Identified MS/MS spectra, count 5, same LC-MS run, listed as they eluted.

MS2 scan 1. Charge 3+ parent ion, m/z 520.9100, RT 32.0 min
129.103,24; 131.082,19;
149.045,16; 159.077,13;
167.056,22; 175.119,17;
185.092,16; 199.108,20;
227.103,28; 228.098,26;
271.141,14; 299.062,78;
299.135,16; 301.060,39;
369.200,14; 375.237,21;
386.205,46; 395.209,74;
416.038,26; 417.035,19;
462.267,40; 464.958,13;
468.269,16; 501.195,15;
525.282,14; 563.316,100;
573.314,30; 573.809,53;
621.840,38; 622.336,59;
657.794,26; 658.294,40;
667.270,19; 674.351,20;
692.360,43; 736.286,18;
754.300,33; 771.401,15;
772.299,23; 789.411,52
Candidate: DPGSSGPSSPETSLSR
Est. probability: 0.90
Modifications: none; Formula: C62H101N19O28; Monoisotopic mass: 1559.7063 Da
Peaks accounted for: 175.119 -> y1+; 185.092 -> a2+; 199.108 -> int PE-CO; 227.103 -> int PE; 375.237 -> y3+; 386.205 -> y7-H2O++; 395.209 -> y7++; 462.267 -> y4+; 501.195 -> b6+; 563.316 -> y5+; 667.270 -> b8-H2O+; 674.351 -> y6-H2O+; 692.360 -> y6+; 754.300 -> b9-H2O+; 771.401 -> y7-H2O+; 789.411 -> y7+

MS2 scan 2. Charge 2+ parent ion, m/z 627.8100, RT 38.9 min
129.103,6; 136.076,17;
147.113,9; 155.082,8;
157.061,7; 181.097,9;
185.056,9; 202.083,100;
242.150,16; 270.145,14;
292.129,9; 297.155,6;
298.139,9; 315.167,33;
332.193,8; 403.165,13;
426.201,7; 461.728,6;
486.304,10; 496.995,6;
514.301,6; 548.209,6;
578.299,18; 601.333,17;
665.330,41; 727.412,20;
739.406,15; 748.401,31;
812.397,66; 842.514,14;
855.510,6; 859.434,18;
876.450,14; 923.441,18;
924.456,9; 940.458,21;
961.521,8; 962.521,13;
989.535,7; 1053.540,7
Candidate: SNLQFSGM[Oxidation]NIK
Est. probability: 0.99
Modifications: oxidation on M8; Formula: C53H87N15O18S; Monoisotopic mass: 1253.6074 Da
Peaks accounted for: 129.103 -> y1-H2O+; 147.113 -> y1+; 185.056 -> b2-NH3+; 202.083 -> b2+; 242.150 -> int LQ; 292.129 -> int FSG; 297.155 -> b3-H2O+; 298.139 -> b3-NH3+; 315.167 -> b3+; 426.201 -> b4-NH3+; 461.728 -> y8-H2O++; 514.301 -> y5-CH4SO+; 578.299 -> y5+; 601.333 -> y6-CH4SO+; 665.330 -> y6+; 748.401 -> y7-CH4SO+; 812.397 -> y7+; 940.458 -> y8+; 1053.540 -> y9+

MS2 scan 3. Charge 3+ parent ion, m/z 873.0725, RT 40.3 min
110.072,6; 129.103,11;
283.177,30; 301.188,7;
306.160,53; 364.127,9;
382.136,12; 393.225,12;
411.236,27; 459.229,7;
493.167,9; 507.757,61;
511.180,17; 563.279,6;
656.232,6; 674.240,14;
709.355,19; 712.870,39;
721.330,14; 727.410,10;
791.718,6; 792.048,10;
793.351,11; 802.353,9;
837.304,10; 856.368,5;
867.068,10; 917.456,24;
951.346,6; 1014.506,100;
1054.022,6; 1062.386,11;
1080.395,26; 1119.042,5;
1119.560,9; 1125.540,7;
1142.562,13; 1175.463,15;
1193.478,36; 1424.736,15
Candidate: EDHEYYNEIPGKQPPVGGVSDMR
Est. probability: 0.99
Modifications: none; Formula: C113H169N31O39S; Monoisotopic mass: 2616.1915 Da
Peaks accounted for: 110.072 -> imm. H; 283.177 -> int PGK; 306.160 -> y2+; 364.127 -> b3-H2O+; 382.136 -> b3+; 411.236 -> int PGKQ; 459.229 -> y9++; 493.167 -> b4-H2O+; 507.757 -> y10++; 511.180 -> b4+; 563.279 -> y11-NH3++; 656.232 -> b5-H2O+; 674.240 -> b5+; 712.870 -> y14++; 721.330 -> y7+; 791.718 -> y21+++; 792.048 -> y21+++ M+1; 793.351 -> b13-H2O++; 802.353 -> b13++; 837.304 -> b6+; 867.068 -> prec-H2O+++; 917.456 -> y9+; 951.346 -> b7+; 1014.506 -> y10+; 1054.022 -> y19++; 1062.386 -> b8-H2O+; 1080.395 -> b8+; 1125.540 -> y11-NH3+; 1142.562 -> y11+; 1175.463 -> b9-H2O+; 1193.478 -> b9+; 1424.736 -> y14+

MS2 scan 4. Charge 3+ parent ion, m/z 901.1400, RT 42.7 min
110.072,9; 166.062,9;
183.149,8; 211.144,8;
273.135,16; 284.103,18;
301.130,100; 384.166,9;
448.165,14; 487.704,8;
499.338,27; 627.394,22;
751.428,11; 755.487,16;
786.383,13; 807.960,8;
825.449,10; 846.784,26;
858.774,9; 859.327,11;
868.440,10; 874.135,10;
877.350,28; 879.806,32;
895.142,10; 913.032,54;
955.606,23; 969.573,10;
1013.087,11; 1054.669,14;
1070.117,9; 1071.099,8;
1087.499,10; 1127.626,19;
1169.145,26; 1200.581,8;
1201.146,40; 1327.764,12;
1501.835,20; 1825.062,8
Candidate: YHM[Oxidation]DNSLPIISSGSEVSLKQPVRK
Est. probability: 0.99
Modifications: oxidation on M3; Formula: C117H193N33O38S; Monoisotopic mass: 2700.3905 Da
Peaks accounted for: 110.072 -> imm. H; 183.149 -> int LP-CO; 211.144 -> int LP; 273.135 -> a2+; 301.130 -> b2+; 384.166 -> b3-CH4SO+; 448.165 -> b3+; 487.704 -> b8++; 499.338 -> y4+; 627.394 -> y5+; 751.428 -> y14++; 755.487 -> y6+; 807.960 -> y15++; 846.784 -> y23+++; 859.327 -> b7-H2O+; 877.350 -> b7+; 879.806 -> prec-CH4SO+++; 895.142 -> prec-H2O+++; 913.032 -> y17++; 955.606 -> y8+; 969.573 -> y18++; 1013.087 -> y19++; 1054.669 -> y9+; 1070.117 -> y20++; 1087.499 -> b9+; 1127.626 -> y21++; 1169.145 -> y22-CH4SO++; 1200.581 -> b10+; 1201.146 -> y22++; 1327.764 -> y12+; 1501.835 -> y14+; 1825.062 -> y17+

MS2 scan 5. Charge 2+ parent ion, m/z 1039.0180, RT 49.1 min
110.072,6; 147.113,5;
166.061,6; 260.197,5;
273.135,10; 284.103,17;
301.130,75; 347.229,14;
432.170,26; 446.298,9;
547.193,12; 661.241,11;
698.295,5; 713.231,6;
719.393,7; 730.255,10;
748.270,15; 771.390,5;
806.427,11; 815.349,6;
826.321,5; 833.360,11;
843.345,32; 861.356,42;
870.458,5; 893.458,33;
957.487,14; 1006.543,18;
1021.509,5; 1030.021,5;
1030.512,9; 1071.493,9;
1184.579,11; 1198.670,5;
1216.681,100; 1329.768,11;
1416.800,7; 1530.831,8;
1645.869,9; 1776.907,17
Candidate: YHMDNSLPIISSGSEVSLK
Est. probability: 0.99
Modifications: none; Formula: C90H145N23O31S; Monoisotopic mass: 2076.0198 Da
Peaks accounted for: 110.072 -> imm. H; 147.113 -> y1+; 260.197 -> y2+; 273.135 -> a2+; 301.130 -> b2+; 347.229 -> y3+; 432.170 -> b3+; 446.298 -> y4+; 547.193 -> b4+; 661.241 -> b5+; 719.393 -> y7+; 730.255 -> b6-H2O+; 748.270 -> b6+; 806.427 -> y8+; 833.360 -> a7+; 843.345 -> b7-H2O+; 861.356 -> b7+; 893.458 -> y9+; 957.487 -> y18++; 1006.543 -> y10+; 1030.021 -> prec-H2O++; 1030.512 -> prec-NH3++; 1071.493 -> b9+; 1184.579 -> b10+; 1198.670 -> y12-H2O+; 1216.681 -> y12+; 1329.768 -> y13+; 1416.800 -> y14+; 1530.831 -> y15+; 1645.869 -> y16+; 1776.907 -> y17+

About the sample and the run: Biological source: Homo sapiens. The proteins underwent trypsin digestion. The technique used to fragment the peptides was HCD.